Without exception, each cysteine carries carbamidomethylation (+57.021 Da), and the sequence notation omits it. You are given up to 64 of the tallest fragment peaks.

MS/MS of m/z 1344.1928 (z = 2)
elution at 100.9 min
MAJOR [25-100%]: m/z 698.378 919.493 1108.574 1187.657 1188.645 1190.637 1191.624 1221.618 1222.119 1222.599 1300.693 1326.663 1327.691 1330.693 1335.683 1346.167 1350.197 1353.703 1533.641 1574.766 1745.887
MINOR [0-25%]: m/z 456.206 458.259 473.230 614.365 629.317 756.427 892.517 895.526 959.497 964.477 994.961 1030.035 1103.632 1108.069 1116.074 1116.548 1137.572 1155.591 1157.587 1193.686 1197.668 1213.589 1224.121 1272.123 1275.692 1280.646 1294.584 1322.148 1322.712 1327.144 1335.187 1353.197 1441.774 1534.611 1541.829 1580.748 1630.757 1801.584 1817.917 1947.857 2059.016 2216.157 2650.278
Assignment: GSTNLGVNQAGFTLHSAIYAARPDVK (90%)
Mods: none
Elemental formula: C118H187N35O37
Error: -4.3 ppm
Protein: Alpha-adducin (ADD1, P35611)
Species: Homo sapiens
Measured neutral mass: 2686.371 Da
Residues whose order the peaks leave open: G1-L5, G6-V7, N8-A10, G11-F12, T13-L14, A17-I18, P23-D24, V25-K26
Fragment assignments:
* 456.206 = b5-17
* 458.259 = y4
* 473.230 = b5
* 614.365 = y5
* 629.317 = b7
* 756.427 = y7
* 919.493 = y8
* 964.477 = y18-17^2
* 1030.035 = y19^2
* 1103.632 = y10
* 1108.069 = y21^2
* 1108.574 = y21^2 iso1
* 1155.591 = b23-17^2
* 1190.637 = y11
* 1221.618 = b24^2
* 1222.119 = b24^2 iso1
* 1327.691 = y12
* 1335.187 = prec-18^2
* 1335.683 = prec-17^2
* 1541.829 = y14
* 1745.887 = y16
* 2059.016 = y19

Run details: Sampled organism(s): Homo sapiens. Experimental condition: material: cultured cells; method: SILAC triplex (light, medium, heavy), Q Exactive HCD DDA; mixed cell types: embryonic stem cells, embryonic stem cell-derived MSC, bone marrow-derived MSC; extract: chromatin-bound protein fraction; fraction: 12. Proteolysis: trypsin. Fragmentation used: HCD.